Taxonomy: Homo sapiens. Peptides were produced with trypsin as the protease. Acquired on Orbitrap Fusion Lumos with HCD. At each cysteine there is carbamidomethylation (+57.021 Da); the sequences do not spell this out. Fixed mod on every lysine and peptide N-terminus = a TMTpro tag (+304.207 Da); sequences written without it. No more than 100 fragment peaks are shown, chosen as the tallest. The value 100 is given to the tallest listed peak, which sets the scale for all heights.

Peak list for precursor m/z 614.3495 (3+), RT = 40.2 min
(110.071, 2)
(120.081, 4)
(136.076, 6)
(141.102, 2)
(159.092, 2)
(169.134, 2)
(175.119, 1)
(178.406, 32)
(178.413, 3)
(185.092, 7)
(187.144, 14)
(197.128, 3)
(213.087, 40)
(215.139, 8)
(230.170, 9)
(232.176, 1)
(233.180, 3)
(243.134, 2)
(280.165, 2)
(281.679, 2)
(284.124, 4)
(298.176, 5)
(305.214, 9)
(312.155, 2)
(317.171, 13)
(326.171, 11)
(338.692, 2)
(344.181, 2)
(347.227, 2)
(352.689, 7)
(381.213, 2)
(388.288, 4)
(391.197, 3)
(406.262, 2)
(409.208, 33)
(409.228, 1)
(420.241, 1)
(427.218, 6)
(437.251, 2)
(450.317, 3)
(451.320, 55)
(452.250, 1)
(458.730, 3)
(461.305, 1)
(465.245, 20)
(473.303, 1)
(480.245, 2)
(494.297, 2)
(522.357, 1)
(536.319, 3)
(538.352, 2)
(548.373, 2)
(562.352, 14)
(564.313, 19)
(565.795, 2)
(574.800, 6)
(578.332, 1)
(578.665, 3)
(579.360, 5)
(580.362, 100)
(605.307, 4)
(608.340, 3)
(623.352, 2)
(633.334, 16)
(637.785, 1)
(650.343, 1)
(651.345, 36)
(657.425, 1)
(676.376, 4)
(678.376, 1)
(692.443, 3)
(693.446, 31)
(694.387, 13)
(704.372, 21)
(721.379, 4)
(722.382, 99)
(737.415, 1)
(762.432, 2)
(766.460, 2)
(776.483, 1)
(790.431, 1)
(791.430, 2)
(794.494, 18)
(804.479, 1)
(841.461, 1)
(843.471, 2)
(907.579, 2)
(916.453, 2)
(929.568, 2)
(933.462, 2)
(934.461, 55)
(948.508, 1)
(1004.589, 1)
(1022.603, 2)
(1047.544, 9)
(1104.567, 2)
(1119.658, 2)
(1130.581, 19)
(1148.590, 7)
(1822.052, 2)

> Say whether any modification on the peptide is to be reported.
Modifications to report: none.

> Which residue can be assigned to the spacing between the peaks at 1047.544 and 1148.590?
The step is 101.046; threonine (T) has residue mass 101.048 and matches it.

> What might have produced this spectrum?
- CVSAPDLTIEK: very high

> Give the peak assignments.
PD-CO internal (185.092), LT-CO internal (187.144), LT-H2O internal (197.128), PD internal (213.087), LT internal (215.139), IE internal (243.134), y2-H2O^2 (281.679), APD internal (284.124), whole tag (305.214), PDL internal (326.171), TIE internal (344.181), y3^2 (347.227), PDLT internal (427.218), a1 (437.251), y1 (451.320), b1 (465.245), a2 (536.319), y2-H2O (562.352), b2 (564.313), y2 (580.362), precursor-H2O^3 (608.340), a3 (623.352), b3-H2O (633.334), b3 (651.345), y3 (693.446), a4 (694.387), b4-H2O (704.372), b4 (722.382), y4-H2O (776.483), y4 (794.494), y5 (907.579), b6-H2O (916.453), b6 (934.461), y6-H2O (1004.589), y6 (1022.603), b7 (1047.544), y7 (1119.658), b8-H2O (1130.581), b8 (1148.590)

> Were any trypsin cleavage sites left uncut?
No, none.

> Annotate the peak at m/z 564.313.
That's b2 at m/z 564.313, in other words the first 2 residues (CV), charge 1+.

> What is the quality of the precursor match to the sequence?
Calc. m/z 614.3493, error +0.3 ppm.

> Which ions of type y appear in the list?
y1, y2, y3, y4, y5, y6 and y7.